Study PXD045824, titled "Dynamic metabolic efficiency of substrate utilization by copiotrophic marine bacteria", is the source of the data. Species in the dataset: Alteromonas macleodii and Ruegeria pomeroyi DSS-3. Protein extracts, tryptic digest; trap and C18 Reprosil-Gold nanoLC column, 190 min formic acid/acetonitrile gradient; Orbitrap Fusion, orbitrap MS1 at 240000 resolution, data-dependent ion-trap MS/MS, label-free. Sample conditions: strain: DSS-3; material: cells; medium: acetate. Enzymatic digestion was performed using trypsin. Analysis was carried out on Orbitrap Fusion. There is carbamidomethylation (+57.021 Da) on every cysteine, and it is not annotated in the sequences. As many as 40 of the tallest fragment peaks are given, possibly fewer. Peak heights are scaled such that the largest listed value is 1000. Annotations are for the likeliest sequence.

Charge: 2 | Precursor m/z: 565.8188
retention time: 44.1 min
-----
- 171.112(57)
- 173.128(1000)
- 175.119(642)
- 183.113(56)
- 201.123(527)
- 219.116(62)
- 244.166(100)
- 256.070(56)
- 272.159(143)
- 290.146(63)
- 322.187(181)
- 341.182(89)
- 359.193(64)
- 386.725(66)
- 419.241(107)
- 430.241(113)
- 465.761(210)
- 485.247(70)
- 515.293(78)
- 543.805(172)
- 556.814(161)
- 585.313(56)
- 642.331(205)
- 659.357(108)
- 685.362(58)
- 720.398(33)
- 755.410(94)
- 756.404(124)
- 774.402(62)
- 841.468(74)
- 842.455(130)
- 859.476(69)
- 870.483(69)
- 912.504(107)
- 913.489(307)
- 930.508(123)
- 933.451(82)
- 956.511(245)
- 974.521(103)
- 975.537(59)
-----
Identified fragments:
175.119: y1
290.146: y2
659.357: y6
386.725: y7(2+)
859.476: y8
430.241: y8(2+)
930.508: y9
465.761: y9(2+)
515.293: y10(2+)
201.123: b2
272.159: b3
359.193: b4
956.511: b10
585.313: y5-NH3
642.331: y6-NH3
755.410: y7-NH3
841.468: y8-H2O
842.455: y8-NH3
912.504: y9-H2O
913.489: y9-NH3
183.113: b2-H2O
341.182: b4-H2O
173.128: a2
244.166: a3
556.814: precursor-H2O(2+)
171.112: int. VA
First choice: TVASLGGVRDR
Match confidence: almost certain, 99%
Close rivals: none
Backbone bonds with an ion: 7 of 10
Order taken from the database: G6-R9